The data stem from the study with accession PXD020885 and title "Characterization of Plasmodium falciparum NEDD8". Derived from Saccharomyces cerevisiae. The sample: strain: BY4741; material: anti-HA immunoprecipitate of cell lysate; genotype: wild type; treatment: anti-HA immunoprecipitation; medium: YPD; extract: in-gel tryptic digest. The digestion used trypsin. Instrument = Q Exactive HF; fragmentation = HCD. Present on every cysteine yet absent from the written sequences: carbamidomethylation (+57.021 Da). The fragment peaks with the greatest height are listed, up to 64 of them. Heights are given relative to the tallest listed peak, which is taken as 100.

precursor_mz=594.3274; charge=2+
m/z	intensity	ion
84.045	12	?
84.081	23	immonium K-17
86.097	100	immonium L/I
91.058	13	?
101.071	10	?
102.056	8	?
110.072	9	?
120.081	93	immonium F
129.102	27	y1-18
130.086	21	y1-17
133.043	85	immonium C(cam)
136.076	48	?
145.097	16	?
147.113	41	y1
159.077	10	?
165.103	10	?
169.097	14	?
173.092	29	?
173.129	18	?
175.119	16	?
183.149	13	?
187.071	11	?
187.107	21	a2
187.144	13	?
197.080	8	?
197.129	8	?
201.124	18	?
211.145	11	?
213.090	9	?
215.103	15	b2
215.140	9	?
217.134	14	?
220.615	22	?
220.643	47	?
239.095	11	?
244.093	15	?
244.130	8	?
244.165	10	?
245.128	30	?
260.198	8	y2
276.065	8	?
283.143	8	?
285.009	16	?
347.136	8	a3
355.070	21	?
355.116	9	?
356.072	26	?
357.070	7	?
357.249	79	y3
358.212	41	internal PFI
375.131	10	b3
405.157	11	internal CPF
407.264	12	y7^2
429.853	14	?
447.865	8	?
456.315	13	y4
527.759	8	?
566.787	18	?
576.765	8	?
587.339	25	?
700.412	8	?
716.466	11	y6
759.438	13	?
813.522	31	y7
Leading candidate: VDCPFIVPLK
Match confidence: high
Close rivals: -
PTMs: only the fixed ones | Molecular formula: C56H90N12O14S | Calculated monoisotopic mass: 1186.6420 Da | Error: -1.5 ppm | Intensity explained: 49% | Neutral mass: 1186.640 Da | Order not shown by the fragments: V1-D2, F5-I6